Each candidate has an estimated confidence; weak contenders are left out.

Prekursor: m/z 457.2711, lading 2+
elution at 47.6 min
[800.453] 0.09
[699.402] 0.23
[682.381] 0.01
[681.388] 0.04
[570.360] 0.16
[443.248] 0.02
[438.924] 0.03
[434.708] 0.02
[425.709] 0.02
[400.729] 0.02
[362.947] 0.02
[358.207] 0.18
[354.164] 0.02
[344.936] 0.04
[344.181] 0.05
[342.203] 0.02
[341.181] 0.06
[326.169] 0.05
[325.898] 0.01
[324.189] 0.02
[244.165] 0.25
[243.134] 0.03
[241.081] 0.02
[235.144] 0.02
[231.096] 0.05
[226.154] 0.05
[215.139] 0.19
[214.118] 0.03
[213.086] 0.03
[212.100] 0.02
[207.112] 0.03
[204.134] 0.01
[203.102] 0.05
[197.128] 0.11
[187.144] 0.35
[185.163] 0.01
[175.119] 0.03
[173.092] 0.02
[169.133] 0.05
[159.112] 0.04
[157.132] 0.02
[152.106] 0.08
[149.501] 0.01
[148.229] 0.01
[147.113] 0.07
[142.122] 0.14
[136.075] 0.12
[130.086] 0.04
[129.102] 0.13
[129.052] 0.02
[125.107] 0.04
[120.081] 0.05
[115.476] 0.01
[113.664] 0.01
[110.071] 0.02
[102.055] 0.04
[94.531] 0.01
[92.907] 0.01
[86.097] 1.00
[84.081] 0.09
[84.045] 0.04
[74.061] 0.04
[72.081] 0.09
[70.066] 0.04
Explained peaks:
147.11: y1
244.17: y2
358.21: y3
570.36: y5
699.40: y6
800.45: y7
400.73: y7++
215.14: b2
344.18: b3
129.10: y1-H2O
130.09: y1-NH3
226.15: y2-H2O
341.18: y3-NH3
681.39: y6-H2O
682.38: y6-NH3
197.13: b2-H2O
326.17: b3-H2O
187.14: a2
203.10: internal TE-CO
212.10: internal NP
213.09: internal TE-H2O
214.12: internal VN
231.10: internal TE
243.13: internal EL
324.19: internal ELV-H2O
342.20: internal ELV
443.25: internal TELV
70.07: imm P
72.08: imm V
74.06: imm T
84.05: imm E-H2O
84.08: imm K-NH3
86.10: imm L/I
102.06: imm E
First choice: LTELVNPK
Confidence: secure, 99%
Runners-up: -
Molecular formula: C41H72N10O13
Precursor mass error: -0.4 ppm
Cleavages seen: 6 of 7
Source protein: Ribosome-binding ATPase YchF (ychF, A0ABN3ZF30)
Residues: 54-61
Organism: Bacillus atrophaeus
Neutral mass: 912.528 Da
Order not fixed by the main ion series: L4-V5

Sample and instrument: The biological source of the sample is Bacillus atrophaeus ATCC 9372. Conditions of this sample: strain: ATCC 9372; material: spores; extract: SDS-PAGE single band, trypsin digest. Digestion protease: trypsin. Instrument used: Q Exactive HF.